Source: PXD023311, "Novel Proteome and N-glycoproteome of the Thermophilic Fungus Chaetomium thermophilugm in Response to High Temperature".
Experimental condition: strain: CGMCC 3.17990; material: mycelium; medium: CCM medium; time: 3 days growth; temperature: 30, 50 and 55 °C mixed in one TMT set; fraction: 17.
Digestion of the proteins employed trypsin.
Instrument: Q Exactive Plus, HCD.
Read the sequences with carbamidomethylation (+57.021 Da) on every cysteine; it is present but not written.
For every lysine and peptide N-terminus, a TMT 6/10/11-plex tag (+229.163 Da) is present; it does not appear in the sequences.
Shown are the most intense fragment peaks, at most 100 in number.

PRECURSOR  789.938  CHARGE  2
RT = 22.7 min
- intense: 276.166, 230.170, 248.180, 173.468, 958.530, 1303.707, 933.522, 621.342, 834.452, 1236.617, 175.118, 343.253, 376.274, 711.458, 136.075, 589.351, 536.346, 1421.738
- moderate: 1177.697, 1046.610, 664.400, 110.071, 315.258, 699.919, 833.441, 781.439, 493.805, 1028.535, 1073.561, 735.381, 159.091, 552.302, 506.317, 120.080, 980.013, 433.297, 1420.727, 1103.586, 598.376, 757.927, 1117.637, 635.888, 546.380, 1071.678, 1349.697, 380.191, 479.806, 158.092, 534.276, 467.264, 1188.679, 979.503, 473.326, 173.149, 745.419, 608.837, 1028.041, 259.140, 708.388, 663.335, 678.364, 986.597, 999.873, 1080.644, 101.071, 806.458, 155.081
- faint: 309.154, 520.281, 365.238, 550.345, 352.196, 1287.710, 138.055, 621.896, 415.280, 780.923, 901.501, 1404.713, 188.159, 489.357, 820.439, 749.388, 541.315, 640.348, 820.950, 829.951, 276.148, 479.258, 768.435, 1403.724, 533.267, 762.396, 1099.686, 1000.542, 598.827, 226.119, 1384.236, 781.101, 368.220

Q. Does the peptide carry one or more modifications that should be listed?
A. Modifications to report: none.

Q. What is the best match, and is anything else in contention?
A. IYDGGVVIAADTR (99%)

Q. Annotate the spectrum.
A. 175.118 -> y1 +R, 276.166 -> y2 +T, 533.267 -> y5 +AAD, 745.419 -> y7 +VI, 901.501 -> y9 +GV, 958.530 -> y10 +G, 1073.561 -> y11 +D, 1236.617 -> y12 +Y, 343.253 -> b1 +I, 506.317 -> b2 +Y, 621.342 -> b3 +D, 678.364 -> b4 +G, 735.381 -> b5 +G, 834.452 -> b6 +V, 933.522 -> b7 +V, 1046.610 -> b8 +I, 1117.637 -> b9 +A, 1188.679 -> b10 +A, 1303.707 -> b11 +D, 158.092 -> y1-NH3, 259.140 -> y2-NH3, 315.258 -> a1, 806.458 -> a6, 780.923 -> precursor-H2O++, 136.075 -> imm Y, 230.170 -> whole tag

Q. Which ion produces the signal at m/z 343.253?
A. m/z 343.253 corresponds to b1, i.e. the first residue (I), charge 1+.

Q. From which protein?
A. proteasome endopeptidase complex (CTHT_0054640, G0SBS7, Chaetomium thermophilum), residues 36 to 48.